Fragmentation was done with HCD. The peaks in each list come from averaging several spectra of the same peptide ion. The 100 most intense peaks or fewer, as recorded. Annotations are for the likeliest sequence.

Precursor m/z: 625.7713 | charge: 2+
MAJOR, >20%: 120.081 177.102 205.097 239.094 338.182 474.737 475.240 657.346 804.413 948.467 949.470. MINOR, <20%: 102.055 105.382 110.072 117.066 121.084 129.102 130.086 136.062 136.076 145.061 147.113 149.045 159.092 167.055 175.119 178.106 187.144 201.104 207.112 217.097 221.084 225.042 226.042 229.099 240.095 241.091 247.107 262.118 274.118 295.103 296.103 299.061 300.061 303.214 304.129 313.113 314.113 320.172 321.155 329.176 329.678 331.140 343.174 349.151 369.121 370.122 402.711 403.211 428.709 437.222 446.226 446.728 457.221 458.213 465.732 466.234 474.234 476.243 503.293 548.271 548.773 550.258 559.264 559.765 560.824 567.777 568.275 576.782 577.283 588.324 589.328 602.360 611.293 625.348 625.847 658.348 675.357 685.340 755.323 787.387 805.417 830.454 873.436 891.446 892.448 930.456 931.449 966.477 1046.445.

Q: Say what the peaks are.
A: 175.119 [y1], 338.182 [y2], 475.240 [y3], 588.324 [y4], 755.323 [y5], 1046.445 [y8], 205.097 [b2], 262.118 [b3], 349.151 [b4], 320.172 [y2-H2O], 321.155 [y2-NH3], 458.213 [y3-NH3], 657.346 [y5-H3PO4], 329.176 [y5-H3PO4(2+)], 804.413 [y6-H3PO4], 402.711 [y6-H3PO4(2+)], 891.446 [y7-H3PO4], 446.226 [y7-H3PO4(2+)], 948.467 [y8-H3PO4], 474.737 [y8-H3PO4(2+)], 548.271 [y9-H3PO4(2+)], 331.140 [b4-H2O], 177.102 [a2], 576.782 [precursor-H3PO4(2+)], 117.066 [int(GS-CO)], 145.061 [int(GS)], 110.072 [imm(H)], 120.081 [imm(F)], 136.076 [imm(Y)], 121.084 [imm(F) isotope], 178.106 [a2 isotope], 329.678 [y5-H3PO4(2+) isotope], 403.211 [y6-H3PO4(2+) isotope], 446.728 [y7-H3PO4(2+) isotope], 476.243 [y3 isotope], 548.773 [y9-H3PO4(2+) isotope], 577.283 [precursor-H3PO4(2+) isotope], 589.328 [y4 isotope], 658.348 [y5-H3PO4 isotope], 805.417 [y6-H3PO4 isotope], 892.448 [y7-H3PO4 isotope], 949.470 [y8-H3PO4 isotope]

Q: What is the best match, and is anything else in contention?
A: GFGSFS(ph)LHYR
How sure: 99%
Alternative assignments: nothing close

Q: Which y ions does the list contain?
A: y1, y2, y3, y4, y5 and y8.

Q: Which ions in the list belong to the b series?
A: b2, b3 and b4.

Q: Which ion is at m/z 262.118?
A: m/z 262.118, ion b3, the first 3 residues (GFG), charge 1+.